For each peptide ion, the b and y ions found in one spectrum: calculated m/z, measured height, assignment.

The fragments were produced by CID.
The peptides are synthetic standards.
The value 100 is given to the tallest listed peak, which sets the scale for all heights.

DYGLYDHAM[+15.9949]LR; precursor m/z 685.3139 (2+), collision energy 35
279.098 12 b2
288.203 3 y2
322.171 3 y5^2+
336.119 38 b3
379.684 2 y6^2+
435.238 8 y3
449.203 15 b4
461.216 11 y7^2+
468.198 1 b8^2+
506.276 15 y4
517.758 12 y8^2+
546.269 56 y9^2+
598.258 1 b10^2+
612.266 7 b5
627.800 100 y10^2+
643.334 35 y5
727.293 4 b6
758.361 40 y6
864.352 11 b7
921.425 68 y7
935.389 8 b8
1034.509 4 y8
1082.425 3 b9
1091.530 9 y9
1195.509 5 b10
1254.594 1 y10

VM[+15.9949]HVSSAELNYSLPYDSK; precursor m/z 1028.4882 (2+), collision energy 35
349.172 4 y3
384.170 7 b3
483.238 13 b4
512.235 4 y4
570.270 3 b5
600.301 3 y10^2+
609.288 100 y5
624.290 1 b11^2+
657.302 3 b6
700.341 2 y12^2+
722.372 16 y6
724.348 2 b13^2+
728.340 9 b7
743.857 1 y13^2+
787.373 2 y14^2+
809.404 20 y7
854.406 3 b15^2+
857.382 17 b8
905.436 47 y16^2+
911.919 3 b16^2+
955.435 6 b17^2+
970.466 18 b9
972.467 19 y8
978.954 14 y17^2+
1084.509 16 b10
1086.510 19 y9
1199.594 18 y10
1247.573 20 b11
1328.637 15 y11
1334.604 11 b12
1399.674 12 y12
1447.689 54 b13
1486.706 10 y13
1573.738 39 y14
1672.807 6 y15
1707.805 2 b15
1809.865 1 y16
1822.832 9 b16

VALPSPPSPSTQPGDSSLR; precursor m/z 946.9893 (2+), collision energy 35
284.197 1 b3
288.203 1 y2
375.235 1 y3
381.250 1 b4
462.267 4 y4
468.282 1 b5
565.334 1 b6
572.783 1 y11^2+
577.294 1 y5
634.315 1 y6
662.387 1 b7
713.352 66 y14^2+
731.368 18 y7
749.419 4 b8
805.394 100 y16^2+
846.472 1 b9
859.427 2 y8
861.936 26 y17^2+
897.455 1 y18^2+
933.504 1 b10
960.474 1 y9
1034.552 1 b11
1047.506 1 y10
1144.559 10 y11
1162.610 9 b12
1231.591 1 y12
1259.663 1 b13
1316.684 1 b14
1328.644 2 y13
1425.697 9 y14
1431.711 1 b15
1512.729 1 y15
1518.743 1 b16
1605.776 1 b17
1609.782 3 y16
1718.859 1 b18
1722.866 1 y17

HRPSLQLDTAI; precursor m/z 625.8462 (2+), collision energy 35
203.139 2 y2
294.167 26 b2
296.172 1 b5^2+
304.187 3 y3
360.201 6 b6^2+
391.220 1 b3
416.743 7 b7^2+
419.214 2 y4
474.257 47 b8^2+
478.252 3 b4
524.780 59 b9^2+
532.298 2 y5
557.317 1 y10^2+
560.299 100 b10^2+
591.336 7 b5
660.356 2 y6
719.395 12 b6
773.440 1 y7
832.479 12 b7
860.472 1 y8
947.506 15 b8
957.525 24 y9
1048.553 2 b9
1113.626 2 y10
1119.591 2 b10

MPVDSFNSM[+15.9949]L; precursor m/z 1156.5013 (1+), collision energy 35
328.169 1 b3
366.169 10 y3
443.196 20 b4
480.212 14 y4
530.228 19 b5
627.281 16 y5
677.296 32 b6
714.313 42 y6
791.339 80 b7
829.340 44 y7
878.371 39 b8
928.408 11 y8
1025.407 100 b9
1025.461 100 y9

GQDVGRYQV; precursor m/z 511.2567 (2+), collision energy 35
186.087 13 b2
246.145 3 y2
283.158 1 y4^2+
301.114 19 b3
307.156 1 b6^2+
361.203 1 y6^2+
388.688 3 b7^2+
400.183 22 b4
409.208 8 y3
418.717 2 y7^2+
452.717 100 b8^2+
457.204 1 b5
482.746 2 y8^2+
565.309 3 y4
613.305 12 b6
622.331 57 y5
721.399 19 y6
776.369 11 b7
836.426 39 y7
904.427 7 b8

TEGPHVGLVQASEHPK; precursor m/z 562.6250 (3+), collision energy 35
191.116 1 y3^2+
231.098 7 b2
244.166 7 y2
288.119 1 b3
299.153 2 y5^2+
311.153 1 b6^2+
334.672 2 y6^2+
339.664 1 b7^2+
381.224 7 y3
385.172 1 b4
396.206 2 b8^2+
398.701 4 y7^2+
445.740 10 b9^2+
448.235 6 y8^2+
510.267 22 y4
522.231 3 b5
533.288 5 y10^2+
545.288 11 b11^2+
582.822 3 y11^2+
588.804 2 b12^2+
597.299 27 y5
621.299 2 b6
651.352 4 y12^2+
653.325 1 b13^2+
668.336 44 y6
678.321 2 b7
699.878 10 y13^2+
721.855 24 b14^2+
728.389 100 y14^2+
770.381 2 b15^2+
791.405 18 b8
796.395 17 y7
890.473 19 b9
895.463 1 y8
1008.547 1 y9
1018.532 2 b10
1065.569 1 y10
1089.569 1 b11
1164.637 1 y11
1176.601 1 b12
1301.696 1 y12
1305.643 1 b13

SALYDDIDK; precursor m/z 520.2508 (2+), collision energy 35
147.113 1 y1
159.076 10 b2
262.140 3 y2
272.160 23 b3
375.224 2 y3
435.224 11 b4
441.216 66 y7^2+
476.735 3 y8^2+
490.251 5 y4
550.251 3 b5
605.278 35 y5
665.278 1 b6
768.341 100 y6
778.362 2 b7
881.425 90 y7
893.389 3 b8
952.462 1 y8

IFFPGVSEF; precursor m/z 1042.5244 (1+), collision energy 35
295.129 1 y2
382.161 1 y3
408.228 1 b3
481.229 1 y4
505.281 1 b4
538.251 1 y5
562.302 1 b5
635.304 100 y6
661.371 23 b6
748.403 5 b7
782.372 43 y7
877.445 18 b8
929.440 1 y8

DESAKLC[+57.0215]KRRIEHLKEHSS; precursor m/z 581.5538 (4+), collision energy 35
193.082 7 y2
196.431 1 y5^3+
230.095 1 y4^2+
234.126 1 y6^3+
245.077 26 b2
266.124 1 b5^2+
294.143 1 y5^2+
311.488 1 b8^3+
330.141 4 y3
332.109 5 b3
350.685 2 y6^2+
360.521 1 y9^3+
363.522 1 b9^3+
402.681 1 b7^2+
403.146 2 b4
412.555 1 y10^3+
419.214 2 y7^2+
459.183 6 y4
464.588 3 y11^3+
466.729 2 b8^2+
483.736 4 y8^2+
496.265 28 b12^3+
531.241 14 b5
540.278 28 y9^2+
541.951 4 b13^3+
587.278 4 y5
598.325 19 y14^3+
618.328 7 y10^2+
622.344 25 b15^3+
622.830 25 b10^2+
665.358 100 b16^3+
679.372 8 b11^2+
700.362 13 y6
736.727 7 y18^3+
740.055 29 b18^3+
743.893 7 b12^2+
760.426 3 y12^2+
804.356 4 b7
812.423 10 b13^2+
837.421 11 y7
840.442 1 y13^2+
868.965 5 b14^2+
896.984 1 y14^2+
932.451 1 b8
933.012 1 b15^2+
961.031 1 y15^2+
966.464 1 y8
996.550 1 y16^2+
997.534 1 b16^2+
1066.063 1 b17^2+
1079.548 1 y9
1088.552 1 b9
1104.587 1 y18^2+
1109.579 1 b18^2+

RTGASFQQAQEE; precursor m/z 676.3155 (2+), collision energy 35
258.156 4 b2
277.103 11 y2
315.178 1 b3
374.690 1 b7^2+
386.215 7 b4
405.162 10 y3
438.720 2 b8^2+
473.247 9 b5
474.238 10 b9^2+
476.199 11 y4
538.268 21 b10^2+
602.789 100 b11^2+
604.257 21 y5
620.315 23 b6
732.316 10 y6
748.374 33 b7
876.432 48 b8
879.384 5 y7
947.469 44 b9
966.416 6 y8
1037.453 1 y9
1075.528 65 b10
1094.475 3 y10
1195.523 1 y11
1204.571 4 b11